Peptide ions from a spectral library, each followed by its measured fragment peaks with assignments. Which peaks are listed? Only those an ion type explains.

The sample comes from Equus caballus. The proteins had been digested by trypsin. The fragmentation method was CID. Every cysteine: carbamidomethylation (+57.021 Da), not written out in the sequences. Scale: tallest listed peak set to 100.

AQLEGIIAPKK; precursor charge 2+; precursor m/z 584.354
  84.0801;27 <imm. K-17>
  86.0963;6 <imm. L/I>
  101.0688;9 <imm. Q>
  129.1028;29 <y1-18>
  147.1113;22 <y1>
  183.0747;31 <b2-17>
  200.1013;100 <b2>
  300.1515;8 <internal LEG>
  372.2663;34 <y3>
  442.2281;8 <b4>
  443.2953;18 <y4>
  499.2517;6 <b5>
  575.3523;5 <prec-18^2+>
  855.5198;45 <y8>
  968.6087;31 <y9>
ID confidence: 99%